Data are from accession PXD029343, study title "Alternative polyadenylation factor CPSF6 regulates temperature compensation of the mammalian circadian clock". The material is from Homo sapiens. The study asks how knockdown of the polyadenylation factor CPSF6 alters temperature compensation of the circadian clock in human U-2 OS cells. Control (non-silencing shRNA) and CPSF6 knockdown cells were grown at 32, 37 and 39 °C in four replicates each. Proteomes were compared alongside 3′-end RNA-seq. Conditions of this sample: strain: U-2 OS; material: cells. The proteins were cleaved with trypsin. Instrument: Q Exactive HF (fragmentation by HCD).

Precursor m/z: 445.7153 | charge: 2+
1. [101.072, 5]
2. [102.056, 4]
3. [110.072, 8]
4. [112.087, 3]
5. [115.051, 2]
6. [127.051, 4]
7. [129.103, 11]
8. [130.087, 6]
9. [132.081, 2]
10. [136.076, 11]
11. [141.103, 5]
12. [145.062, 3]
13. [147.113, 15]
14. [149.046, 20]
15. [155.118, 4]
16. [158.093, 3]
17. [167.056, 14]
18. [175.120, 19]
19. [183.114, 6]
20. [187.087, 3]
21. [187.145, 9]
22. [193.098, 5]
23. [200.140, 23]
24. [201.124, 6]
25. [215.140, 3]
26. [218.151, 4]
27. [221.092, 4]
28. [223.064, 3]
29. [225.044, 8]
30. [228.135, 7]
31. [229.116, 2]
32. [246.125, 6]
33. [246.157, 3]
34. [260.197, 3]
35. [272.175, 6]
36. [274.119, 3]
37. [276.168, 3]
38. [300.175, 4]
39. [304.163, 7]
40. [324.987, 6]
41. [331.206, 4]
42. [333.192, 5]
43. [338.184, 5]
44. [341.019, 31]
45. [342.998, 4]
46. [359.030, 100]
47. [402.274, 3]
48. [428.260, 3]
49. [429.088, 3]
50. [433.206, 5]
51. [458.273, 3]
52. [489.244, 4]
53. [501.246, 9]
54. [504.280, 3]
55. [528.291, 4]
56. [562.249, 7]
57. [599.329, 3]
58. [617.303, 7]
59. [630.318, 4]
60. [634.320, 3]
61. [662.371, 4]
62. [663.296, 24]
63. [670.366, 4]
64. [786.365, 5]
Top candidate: NLTEEER
Probability correct: 0.99
Other contenders: none found
Mods: none; Monoisotopic mass: 889.4141 Da; Error: +2.2 ppm; Intensity explained: 20%; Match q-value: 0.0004; From protein: Microfibrillar-associated protein 1 (MFAP1, P55081); Position in protein: 309-315; Stretches of unproven order: N1-L2
Interpreted peaks:
102.06 → Imm-E
112.09 → Imm-R-NH3
158.09 → y1-NH3
175.12 → y1
200.14 → a2
228.14 → b2
304.16 → y2
433.21 → y3
562.25 → y4
663.30 → y5